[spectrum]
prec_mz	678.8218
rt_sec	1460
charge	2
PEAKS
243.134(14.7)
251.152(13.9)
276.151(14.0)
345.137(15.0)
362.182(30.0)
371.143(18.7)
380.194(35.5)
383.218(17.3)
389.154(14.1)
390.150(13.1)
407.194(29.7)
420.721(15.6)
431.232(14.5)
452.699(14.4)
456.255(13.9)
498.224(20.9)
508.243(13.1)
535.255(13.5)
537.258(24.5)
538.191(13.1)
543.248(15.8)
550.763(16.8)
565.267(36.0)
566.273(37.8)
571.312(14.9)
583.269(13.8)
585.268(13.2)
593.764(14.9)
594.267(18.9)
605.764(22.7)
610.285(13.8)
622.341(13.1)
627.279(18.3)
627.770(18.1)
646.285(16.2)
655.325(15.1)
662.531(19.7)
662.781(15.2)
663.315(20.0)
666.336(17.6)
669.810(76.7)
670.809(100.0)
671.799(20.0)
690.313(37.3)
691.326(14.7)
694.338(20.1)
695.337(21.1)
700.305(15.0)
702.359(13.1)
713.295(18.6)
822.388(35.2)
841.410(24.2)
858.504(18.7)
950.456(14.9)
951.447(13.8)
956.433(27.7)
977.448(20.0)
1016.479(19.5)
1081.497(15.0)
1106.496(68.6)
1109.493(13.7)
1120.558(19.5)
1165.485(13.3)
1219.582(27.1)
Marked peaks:
276.151 y2
407.194 y3
535.255 y4
663.315 y5
977.448 y7
1106.496 y8
1219.582 y9
610.285 y9²⁺
251.152 b2
380.194 b3
566.273 b4
694.338 b5
822.388 b6
950.456 b7
1081.497 b8
605.764 b9²⁺
646.285 y5-NH3
362.182 b3-H2O
666.336 a5
669.810 parent-H2O²⁺
ID: HLEWQQQMEK
Confidence: firm
Mods: none | Chemical formula: C59H89N17O18S | Calculated monoisotopic mass: 1355.6292 Da | Mass error: -0.1 ppm

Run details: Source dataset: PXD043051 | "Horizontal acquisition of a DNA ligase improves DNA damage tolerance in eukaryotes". The material is from Adineta vaga. The sample: material: whole animal soluble protein extract. The protease used was trypsin. Instrument | timsTOF Pro.